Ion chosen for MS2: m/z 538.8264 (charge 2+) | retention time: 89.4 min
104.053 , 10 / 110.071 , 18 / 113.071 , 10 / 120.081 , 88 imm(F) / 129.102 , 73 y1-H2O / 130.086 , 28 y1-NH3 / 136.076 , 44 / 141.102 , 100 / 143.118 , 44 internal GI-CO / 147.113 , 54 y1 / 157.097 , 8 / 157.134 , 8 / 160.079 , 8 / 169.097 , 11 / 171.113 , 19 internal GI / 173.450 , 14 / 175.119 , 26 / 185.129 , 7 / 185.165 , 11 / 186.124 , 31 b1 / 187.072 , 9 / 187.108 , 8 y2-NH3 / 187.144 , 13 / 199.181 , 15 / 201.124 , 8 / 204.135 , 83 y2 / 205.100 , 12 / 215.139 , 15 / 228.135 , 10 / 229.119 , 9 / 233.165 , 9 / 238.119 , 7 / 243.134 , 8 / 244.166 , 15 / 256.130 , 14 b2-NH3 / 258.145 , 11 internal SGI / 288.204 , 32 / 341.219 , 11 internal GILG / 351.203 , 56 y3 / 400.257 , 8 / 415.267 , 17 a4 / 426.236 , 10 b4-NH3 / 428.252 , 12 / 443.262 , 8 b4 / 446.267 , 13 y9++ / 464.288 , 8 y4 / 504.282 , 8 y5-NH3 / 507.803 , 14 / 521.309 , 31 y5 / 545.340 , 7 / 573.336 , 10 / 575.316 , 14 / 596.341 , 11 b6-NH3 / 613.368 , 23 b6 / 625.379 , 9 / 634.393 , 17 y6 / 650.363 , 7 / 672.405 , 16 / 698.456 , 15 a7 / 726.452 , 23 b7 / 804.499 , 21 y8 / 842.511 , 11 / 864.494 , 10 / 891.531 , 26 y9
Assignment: [+57.0215]-KSGILGLFGK
P(correct): 0.85
Close rivals: none of these (prob. 0.15)
PTMs: carbamidomethylation on the N-terminus
Explained intensity: 57%
Cleavages seen: 8 of 9
Source protein: Acetate kinase (ackA, Q8RED7)
Residues: 271-280
Protein's organism: Fusobacterium nucleatum
Precursor neutral mass: 1075.638 Da
Stretches of unproven order: G3-I4

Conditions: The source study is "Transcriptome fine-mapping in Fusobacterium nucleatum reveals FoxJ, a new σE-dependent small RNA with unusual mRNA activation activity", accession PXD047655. The sample was taken from Fusobacterium nucleatum subsp. nucleatum ATCC 23726. Recorded for this sample: strain: ATCC 23726; material: cells; genome: NZ_CP028109.1. Proteins were subjected to digestion with trypsin. Instrument: Orbitrap Fusion (fragmentation by HCD).